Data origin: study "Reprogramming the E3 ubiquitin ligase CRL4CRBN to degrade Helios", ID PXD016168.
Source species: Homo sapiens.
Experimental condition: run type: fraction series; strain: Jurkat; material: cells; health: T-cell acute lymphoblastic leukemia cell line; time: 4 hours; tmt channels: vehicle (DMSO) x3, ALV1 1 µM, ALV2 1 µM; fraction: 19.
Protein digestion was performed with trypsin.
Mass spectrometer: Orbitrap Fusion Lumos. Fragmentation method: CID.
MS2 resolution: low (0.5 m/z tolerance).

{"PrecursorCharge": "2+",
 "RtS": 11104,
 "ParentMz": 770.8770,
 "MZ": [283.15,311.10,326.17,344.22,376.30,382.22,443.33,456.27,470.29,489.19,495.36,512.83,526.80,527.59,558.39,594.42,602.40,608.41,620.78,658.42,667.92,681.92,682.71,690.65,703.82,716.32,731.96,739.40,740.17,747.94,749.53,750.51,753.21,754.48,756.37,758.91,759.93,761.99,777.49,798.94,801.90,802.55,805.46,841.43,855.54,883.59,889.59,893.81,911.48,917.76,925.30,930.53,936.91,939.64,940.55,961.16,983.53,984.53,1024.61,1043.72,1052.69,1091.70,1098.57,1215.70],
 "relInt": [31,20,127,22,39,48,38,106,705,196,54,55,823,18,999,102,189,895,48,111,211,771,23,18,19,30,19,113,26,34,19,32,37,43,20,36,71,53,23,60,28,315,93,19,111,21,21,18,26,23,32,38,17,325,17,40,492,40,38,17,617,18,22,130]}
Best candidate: [TMT6plex]-NVDPFHIYFC[Carbamidomethyl], near certain, 99%
Modified residues: a TMT 6/10/11-plex tag on the N-terminus and carbamidomethylation on C10
Elemental formula: C70[13C]4H102N15[15N]O18S
Precursor mass error: +0.7 ppm
Share of listed intensity explained: 79%
From protein: tRNA methyltransferase 10 homolog C (TRMT10C, Q7L0Y3)
Position in protein: 237-246
Peptide ends: one end was not made by the enzyme
Stretches of unproven order: P4-F5
Explained peaks: 326.17 is y2; 489.19 is y3; 602.40 is y4; 739.40 is y5; 983.53 is y7; 1098.57 is y8; 344.22 is b1; 443.33 is b2; 558.39 is b3; 802.55 is b5; 939.64 is b6; 470.29 is b6(2+); 1052.69 is b7; 526.80 is b7(2+); 1215.70 is b8; 608.41 is b8(2+); 681.92 is b9(2+); 1024.61 is a7; 761.99 is p-H2O(2+); 940.55 is b6 M+1; 984.53 is y7 M+1